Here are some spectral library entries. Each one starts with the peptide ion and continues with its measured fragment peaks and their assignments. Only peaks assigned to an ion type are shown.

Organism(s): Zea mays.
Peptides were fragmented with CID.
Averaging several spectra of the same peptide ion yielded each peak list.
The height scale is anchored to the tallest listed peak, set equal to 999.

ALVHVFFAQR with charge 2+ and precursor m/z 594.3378
productMz = 303.17, abundance = 36, assignment = y(2)
productMz = 336.20, abundance = 53, assignment = internal VHV
productMz = 393.25, abundance = 112, assignment = a(4)
productMz = 421.25, abundance = 224, assignment = b(4)
productMz = 452.74, abundance = 362, assignment = y(7)²⁺
productMz = 492.32, abundance = 49, assignment = a(5)
productMz = 502.27, abundance = 152, assignment = y(8)²⁺
productMz = 520.32, abundance = 161, assignment = b(5)
productMz = 521.28, abundance = 162, assignment = y(4)
productMz = 558.81, abundance = 58, assignment = y(9)²⁺
productMz = 667.38, abundance = 79, assignment = b(6)
productMz = 668.34, abundance = 999, assignment = y(5)
productMz = 767.41, abundance = 951, assignment = y(6)
productMz = 814.45, abundance = 38, assignment = b(7)
productMz = 904.47, abundance = 610, assignment = y(7)
productMz = 1003.53, abundance = 163, assignment = y(8)
Est. probability: 0.99

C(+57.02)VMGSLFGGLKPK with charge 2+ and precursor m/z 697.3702
productMz = 232.11, abundance = 659, assignment = a(2)
productMz = 244.16, abundance = 216, assignment = y(2)
productMz = 260.10, abundance = 472, assignment = b(2)
productMz = 372.25, abundance = 203, assignment = y(3)
productMz = 391.14, abundance = 156, assignment = b(3)
productMz = 448.16, abundance = 112, assignment = b(4)
productMz = 517.18, abundance = 74, assignment = b(5)-H2O
productMz = 535.19, abundance = 120, assignment = b(5)
productMz = 542.36, abundance = 116, assignment = y(5)
productMz = 567.81, abundance = 178, assignment = y(11)²⁺
productMz = 599.38, abundance = 461, assignment = y(6)
productMz = 617.34, abundance = 106, assignment = y(12)²⁺
productMz = 630.27, abundance = 116, assignment = b(6)-H2O
productMz = 648.27, abundance = 83, assignment = b(6)
productMz = 688.35, abundance = 166, assignment = parent-H2O²⁺
productMz = 688.85, abundance = 215, assignment = parent-NH3²⁺
productMz = 746.44, abundance = 627, assignment = y(7)
productMz = 795.35, abundance = 65, assignment = b(7)
productMz = 859.53, abundance = 345, assignment = y(8)
productMz = 946.56, abundance = 299, assignment = y(9)
productMz = 1003.58, abundance = 887, assignment = y(10)
productMz = 1022.46, abundance = 82, assignment = b(10)
productMz = 1116.61, abundance = 66, assignment = y(11)-H2O
productMz = 1134.62, abundance = 999, assignment = y(11)
Est. probability: 0.99